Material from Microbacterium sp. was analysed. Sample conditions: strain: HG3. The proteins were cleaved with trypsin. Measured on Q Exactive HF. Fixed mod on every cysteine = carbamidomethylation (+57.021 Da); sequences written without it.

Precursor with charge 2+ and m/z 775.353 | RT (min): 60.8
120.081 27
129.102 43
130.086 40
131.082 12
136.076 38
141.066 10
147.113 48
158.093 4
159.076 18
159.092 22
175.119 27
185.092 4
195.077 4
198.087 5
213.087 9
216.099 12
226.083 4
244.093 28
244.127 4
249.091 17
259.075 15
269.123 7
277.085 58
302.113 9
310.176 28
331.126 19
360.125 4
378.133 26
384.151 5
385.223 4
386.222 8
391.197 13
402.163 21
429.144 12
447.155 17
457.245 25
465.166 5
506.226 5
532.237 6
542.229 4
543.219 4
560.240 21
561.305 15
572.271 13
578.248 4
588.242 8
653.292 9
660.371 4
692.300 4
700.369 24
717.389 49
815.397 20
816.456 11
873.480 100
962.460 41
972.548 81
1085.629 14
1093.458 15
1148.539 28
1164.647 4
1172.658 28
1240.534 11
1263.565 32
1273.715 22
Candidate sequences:
1. ASQDWFDKDFYK	0.99
Elemental formula: C73H96N16O22 | Calculated mass: 1548.6885 Da | Backbone bonds with an ion: 10 of 11 | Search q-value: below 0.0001 | Measured neutral mass: 1548.691 Da
Peak annotations:
* 147.113 = y1
* 129.102 = y1-H2O
* 962.460 = y7
* 130.086 = y1-NH3
* 136.076 = Imm-Y
* 1263.565 = y9
* 244.093 = int. QD
* 1148.539 = y8
* 310.176 = y2
* 120.081 = Imm-F
* 457.245 = y3
* 700.369 = y5
* 159.092 = Imm-W
* 402.163 = b4
* 815.397 = y6
* 331.126 = int. SQD
* 159.076 = b2
* 1093.458 = b9
* 572.271 = y4
* 131.082 = a2
* 216.099 = int. SQ
* 1240.534 = b10
* 141.066 = b2-H2O
* 302.113 = int. DW
* 588.242 = b5
* 269.123 = b3-H2O
* 384.151 = b4-H2O
* 506.226 = int. FDKD
* 198.087 = int. SQ-H2O
* 244.127 = int. DK
Probably co-isolated: M[Oxidation]ETSIVGVGVGITDR [z=2] - y1 175.119, b2 277.085, b3 378.133, y3 391.197, b4 465.166, b5 578.248, y6 660.371, y7 717.389, y8 816.456, y9 873.480, y10 972.548, y11 1085.629, y12 1172.658, y13 1273.715